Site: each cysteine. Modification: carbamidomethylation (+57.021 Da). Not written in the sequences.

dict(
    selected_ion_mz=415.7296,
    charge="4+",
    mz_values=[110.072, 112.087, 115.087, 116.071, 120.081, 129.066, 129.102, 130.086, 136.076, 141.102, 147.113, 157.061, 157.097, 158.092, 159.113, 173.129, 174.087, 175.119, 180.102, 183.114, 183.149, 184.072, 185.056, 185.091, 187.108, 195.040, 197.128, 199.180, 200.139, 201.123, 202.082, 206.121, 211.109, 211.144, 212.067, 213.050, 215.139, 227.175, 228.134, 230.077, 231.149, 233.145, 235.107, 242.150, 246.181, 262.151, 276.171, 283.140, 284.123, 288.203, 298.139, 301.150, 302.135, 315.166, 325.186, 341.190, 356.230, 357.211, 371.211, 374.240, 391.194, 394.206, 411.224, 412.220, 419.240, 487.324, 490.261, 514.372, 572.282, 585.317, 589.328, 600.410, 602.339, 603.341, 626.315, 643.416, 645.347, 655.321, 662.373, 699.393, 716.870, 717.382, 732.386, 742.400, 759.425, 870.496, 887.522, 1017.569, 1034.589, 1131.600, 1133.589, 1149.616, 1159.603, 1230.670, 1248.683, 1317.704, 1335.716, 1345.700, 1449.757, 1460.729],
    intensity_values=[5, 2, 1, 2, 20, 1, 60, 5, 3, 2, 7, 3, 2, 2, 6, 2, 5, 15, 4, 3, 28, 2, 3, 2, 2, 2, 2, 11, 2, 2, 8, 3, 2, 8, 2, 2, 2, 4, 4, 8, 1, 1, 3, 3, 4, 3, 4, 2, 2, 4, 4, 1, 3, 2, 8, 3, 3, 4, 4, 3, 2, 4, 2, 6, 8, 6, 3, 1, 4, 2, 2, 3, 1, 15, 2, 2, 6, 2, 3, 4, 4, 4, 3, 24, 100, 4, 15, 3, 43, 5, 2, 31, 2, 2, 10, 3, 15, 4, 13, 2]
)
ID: PINSVDFKPSRPFR
Reliability: almost certain, 99%
Modifications: none | Precursor mass error: +0.0 ppm | Intensity explained: 65% | Observed mass: 1658.889 Da | Order taken from the database: P1-I2, S10-R11, P12-F13
Ions assigned: imm. R-NH3 (112.087) | imm. F (120.081) | internal PS-CO (157.097) | y1-NH3 (158.092) | internal SV-CO (159.113) | internal NS-CO (174.087) | y1 (175.119) | a2 (183.149) | internal NS-H2O (184.072) | internal PS (185.091) | internal SV (187.108) | internal IN-CO (200.139) | internal NS (202.082) | b2 (211.144) | internal IN (228.134) | internal FK (276.171) | internal NSV-H2O (283.140) | internal SVD-H2O (284.123) | internal NSV (301.150) | internal SVD (302.135) | internal INS (315.166) | b3 (325.186) | internal PSR (341.190) | y6-H2O++ (371.211) | b4-H2O (394.206) | precursor-H2O++++ (411.224) | b4 (412.220) | y3 (419.240) | internal PSRPF (585.317) | b6 (626.315) | y5-NH3 (645.347) | y5 (662.373) | y12-NH3++ (716.870) | y6-NH3 (742.400) | y6 (759.425) | y7-NH3 (870.496) | y7 (887.522) | y8-NH3 (1017.569) | y8 (1034.589) | y9-H2O (1131.600) | y9 (1149.616) | y10-H2O (1230.670) | y10 (1248.683) | y11-H2O (1317.704) | y11 (1335.716) | y12 (1449.757)

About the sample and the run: The study's record names Spodoptera frugiperda and Trichoplusia ni. Conditions of this sample: strain: Sf21; material: cells; extract: tryptic peptides, high pH reversed-phase prefractionated; method: MaxQuant Andromeda peak list, HCD FTMS. Protein cleavage by trypsin. Fragment peaks have been charge-reduced to 1+ wherever their charge could be determined.